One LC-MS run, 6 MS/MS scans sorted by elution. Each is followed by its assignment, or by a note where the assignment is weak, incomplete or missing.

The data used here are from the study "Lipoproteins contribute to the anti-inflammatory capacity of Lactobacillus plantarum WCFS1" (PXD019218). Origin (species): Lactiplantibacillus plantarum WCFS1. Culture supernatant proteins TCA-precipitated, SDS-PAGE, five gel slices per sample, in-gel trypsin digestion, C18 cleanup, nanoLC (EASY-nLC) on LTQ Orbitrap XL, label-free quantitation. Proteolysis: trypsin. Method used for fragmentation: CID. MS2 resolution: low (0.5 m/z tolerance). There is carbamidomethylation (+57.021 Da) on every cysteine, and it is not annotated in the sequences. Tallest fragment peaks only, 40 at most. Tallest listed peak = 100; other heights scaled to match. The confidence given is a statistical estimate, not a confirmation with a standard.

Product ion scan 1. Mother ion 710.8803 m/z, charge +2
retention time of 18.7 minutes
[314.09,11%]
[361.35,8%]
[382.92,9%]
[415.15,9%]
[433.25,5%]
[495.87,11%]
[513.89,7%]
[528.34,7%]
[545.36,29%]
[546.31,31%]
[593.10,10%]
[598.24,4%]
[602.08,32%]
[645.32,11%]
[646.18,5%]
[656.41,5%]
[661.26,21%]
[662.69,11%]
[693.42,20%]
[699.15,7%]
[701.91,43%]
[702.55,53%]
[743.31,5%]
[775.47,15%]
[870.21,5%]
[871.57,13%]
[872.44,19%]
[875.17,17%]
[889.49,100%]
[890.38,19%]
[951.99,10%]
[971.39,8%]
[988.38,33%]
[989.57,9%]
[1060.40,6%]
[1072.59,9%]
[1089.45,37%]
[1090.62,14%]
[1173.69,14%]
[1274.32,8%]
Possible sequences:
#1 MSITVNNN[Deamidated]GKITK 99%
Formula: C59H105N17O21S; Calculated mass: 1419.7392 Da; Protein's organism: Lactiplantibacillus plantarum; Measured neutral mass: 1419.746 Da
Interpreted peaks: b3-H2O+ = 314.09, y3+ = 361.35, b4-H2O+ = 415.15, b4+ = 433.25, y5-H2O+ = 528.34, y10++ = 545.36, y5+ = 546.31, y11++ = 602.08, y12++ = 645.32, y6+ = 661.26, precursor-H2O++ = 701.91, b7-NH3+ = 743.31, y7+ = 775.47, y8-NH3+ = 872.44, b8+ = 875.17, y8+ = 889.49, y8+ isotope = 890.38, y9-NH3+ = 971.39, y9+ = 988.38, y9+ isotope = 989.57, b10+ = 1060.40, y10-NH3+ = 1072.59, y10+ = 1089.45, y10+ isotope = 1090.62, b11+ = 1173.69, b12+ = 1274.32

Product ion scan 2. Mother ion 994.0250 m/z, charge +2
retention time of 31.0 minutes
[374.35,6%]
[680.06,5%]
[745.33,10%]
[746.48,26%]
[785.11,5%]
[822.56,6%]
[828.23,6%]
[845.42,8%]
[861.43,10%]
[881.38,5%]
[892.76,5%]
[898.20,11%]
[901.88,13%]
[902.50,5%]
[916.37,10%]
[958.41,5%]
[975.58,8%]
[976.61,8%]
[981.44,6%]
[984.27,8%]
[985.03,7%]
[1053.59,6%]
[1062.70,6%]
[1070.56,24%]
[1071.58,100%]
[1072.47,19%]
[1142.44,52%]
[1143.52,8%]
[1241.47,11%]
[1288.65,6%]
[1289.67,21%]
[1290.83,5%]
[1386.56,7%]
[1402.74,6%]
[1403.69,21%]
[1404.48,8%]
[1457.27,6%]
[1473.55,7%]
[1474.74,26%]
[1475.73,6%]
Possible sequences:
#1 IASAGIANFAPLDEQN[Deamidated]AKR 75%
#2 IASAGIANFAPLDEQ[Deamidated]NAKR 20%
Protein's organism: Lactiplantibacillus plantarum; Measured neutral mass: 1986.035 Da
Interpreted peaks (top candidate): y3+ = 374.35, y6+ = 746.48, b9+ = 845.42, y7+ = 861.43, y17++ = 901.88, b10+ = 916.37, y9-H2O+ = 1053.59, y9+ = 1071.58, y9+ isotope = 1072.47, y10+ = 1142.44, y10+ isotope = 1143.52, y11+ = 1289.67, y11+ isotope = 1290.83, y12+ = 1403.69, y13+ = 1474.74, y13+ isotope = 1475.73

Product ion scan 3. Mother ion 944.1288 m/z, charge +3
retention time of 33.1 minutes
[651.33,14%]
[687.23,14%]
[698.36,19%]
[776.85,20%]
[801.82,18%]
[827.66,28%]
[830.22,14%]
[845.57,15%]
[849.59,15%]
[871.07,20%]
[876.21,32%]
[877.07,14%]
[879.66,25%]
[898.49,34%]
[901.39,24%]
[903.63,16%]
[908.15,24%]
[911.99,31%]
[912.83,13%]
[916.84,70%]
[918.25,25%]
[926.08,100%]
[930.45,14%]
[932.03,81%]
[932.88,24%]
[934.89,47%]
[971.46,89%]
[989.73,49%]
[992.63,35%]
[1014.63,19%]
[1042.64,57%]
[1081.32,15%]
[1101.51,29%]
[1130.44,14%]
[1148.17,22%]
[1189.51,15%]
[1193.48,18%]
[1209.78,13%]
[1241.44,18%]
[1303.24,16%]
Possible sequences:
#1 QYNTYKSQYGSSFSTVLS[Formyl]QNGLTTK 25%
Measured neutral mass: 2829.365 Da
Interpreted peaks: y8+ = 876.21, y8+ isotope = 877.07, y9+ = 989.73, y20++ = 1081.32, y11+ = 1189.51, b22++ = 1241.44

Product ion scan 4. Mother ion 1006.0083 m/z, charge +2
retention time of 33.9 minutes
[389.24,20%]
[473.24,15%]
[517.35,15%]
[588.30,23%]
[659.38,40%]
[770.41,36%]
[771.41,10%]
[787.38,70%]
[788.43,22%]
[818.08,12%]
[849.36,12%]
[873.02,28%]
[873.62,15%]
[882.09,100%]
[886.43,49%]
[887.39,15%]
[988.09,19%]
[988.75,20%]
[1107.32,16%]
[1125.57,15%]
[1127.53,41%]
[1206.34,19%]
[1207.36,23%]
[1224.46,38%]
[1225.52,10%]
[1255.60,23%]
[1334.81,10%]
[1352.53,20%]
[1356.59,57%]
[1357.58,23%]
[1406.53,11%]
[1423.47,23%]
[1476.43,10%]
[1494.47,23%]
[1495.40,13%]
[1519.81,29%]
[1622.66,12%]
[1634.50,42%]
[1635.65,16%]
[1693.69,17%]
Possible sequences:
#1 TFQN[Deamidated]YTQQLVQAAQAGNK 85%
#2 TFQ[Deamidated]NYTQQLVQAAQAGNK 10%
Formula: C87H135N25O30; Calculated mass: 2009.9807 Da; Protein's organism: Lactiplantibacillus plantarum; Measured neutral mass: 2010.002 Da
Interpreted peaks (top candidate): y4+ = 389.24, y5+ = 517.35, y6+ = 588.30, y7+ = 659.38, y8+ = 787.38, y8+ isotope = 788.43, y15++ = 818.08, y16-H2O++ = 873.02, y16++ = 882.09, y9+ = 886.43, y9+ isotope = 887.39, b9-H2O+ = 1107.32, b9+ = 1125.57, y11+ = 1127.53, b10-H2O+ = 1206.34, b10-NH3+ = 1207.36, b10+ = 1224.46, b10+ isotope = 1225.52, y12+ = 1255.60, b11+ = 1352.53, y13+ = 1356.59, y13+ isotope = 1357.58, b12-NH3+ = 1406.53, b12+ = 1423.47, b13-H2O+ = 1476.43, b13+ = 1494.47, b13+ isotope = 1495.40, y14+ = 1519.81, b14+ = 1622.66, y15+ = 1634.50, y15+ isotope = 1635.65, b15+ = 1693.69

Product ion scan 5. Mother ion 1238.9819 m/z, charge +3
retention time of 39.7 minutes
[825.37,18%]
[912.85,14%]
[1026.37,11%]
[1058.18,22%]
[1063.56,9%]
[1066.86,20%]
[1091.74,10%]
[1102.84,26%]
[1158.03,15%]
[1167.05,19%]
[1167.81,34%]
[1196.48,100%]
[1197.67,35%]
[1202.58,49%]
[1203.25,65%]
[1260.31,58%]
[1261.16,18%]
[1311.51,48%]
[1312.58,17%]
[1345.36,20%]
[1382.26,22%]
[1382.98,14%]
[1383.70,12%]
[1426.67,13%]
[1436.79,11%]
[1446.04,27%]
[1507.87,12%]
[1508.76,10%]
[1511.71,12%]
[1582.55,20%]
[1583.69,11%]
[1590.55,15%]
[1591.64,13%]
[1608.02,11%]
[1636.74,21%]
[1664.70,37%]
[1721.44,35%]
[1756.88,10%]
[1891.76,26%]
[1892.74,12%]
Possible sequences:
#1 AGDTVWAYAQKYHVSVDKIAEAN[Deamidated]GLSNPNLIIAGK 85%
Formula: C167H260N44O52; Calculated mass: 3713.9053 Da; Protein's organism: Lactiplantibacillus plantarum; Measured neutral mass: 3713.924 Da
Interpreted peaks: y8+ = 825.37, y18++ = 912.85, y10+ = 1026.37, b19++ = 1066.86, b20++ = 1102.84, b21-H2O++ or y32+++ = 1158.03, b21++ = 1167.05, y12+ = 1196.48, y12+ isotope = 1197.67, b22++ = 1202.58, b23++ = 1260.31, y13+ = 1311.51, y13+ isotope = 1312.58, b25++ = 1345.36, y27++ = 1426.67, b27++ = 1446.04, y28++ = 1507.87, y15+ = 1511.71, y16+ = 1582.55, y16+ isotope = 1583.69, b14+ = 1590.55, b14+ isotope = 1591.64, b30++ = 1608.02, y30++ = 1636.74, b31++ = 1664.70, b17+ = 1891.76, b17+ isotope = 1892.74

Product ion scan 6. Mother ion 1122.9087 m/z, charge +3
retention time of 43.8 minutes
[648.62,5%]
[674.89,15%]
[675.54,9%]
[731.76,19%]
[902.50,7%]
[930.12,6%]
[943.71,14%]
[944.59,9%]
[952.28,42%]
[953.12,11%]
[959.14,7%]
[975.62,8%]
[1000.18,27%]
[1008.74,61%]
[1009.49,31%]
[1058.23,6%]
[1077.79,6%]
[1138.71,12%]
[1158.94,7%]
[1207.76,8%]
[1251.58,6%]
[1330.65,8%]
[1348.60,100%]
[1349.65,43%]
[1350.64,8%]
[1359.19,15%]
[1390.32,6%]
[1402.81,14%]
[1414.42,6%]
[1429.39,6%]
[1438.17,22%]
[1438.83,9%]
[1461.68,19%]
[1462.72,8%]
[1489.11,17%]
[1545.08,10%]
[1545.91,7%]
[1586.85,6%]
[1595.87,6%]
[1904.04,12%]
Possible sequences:
#1 WADM[Oxidation]VAAEKQLMNDQGVIPIYQQASATLTR isolated at M+2 50%
#2 WADMVAAEKQLM[Oxidation]NDQGVIPIYQQASATLTR isolated at M+2 35%
Protein's organism: Lactiplantibacillus plantarum; Measured neutral mass: 3365.704 Da (M+2 peak)
Interpreted peaks (top candidate): y6+ = 648.62, y12++ = 674.89, y13++ = 731.76, b17++ = 952.28, y9+ = 975.62, b18-H2O++ = 1000.18, b18++ = 1008.74, y10+ = 1138.71, y11+ = 1251.58, y12-H2O+ = 1330.65, y12+ = 1348.60, y12+ isotope = 1349.65, b24++ = 1359.19, b25++ = 1402.81, y26-H2O++ = 1414.42, b26-H2O++ = 1429.39, b26++ = 1438.17, y13+ = 1461.68, y13+ isotope = 1462.72, b27++ = 1489.11, b29-H2O++ = 1586.85, b29++ = 1595.87, b17+ = 1904.04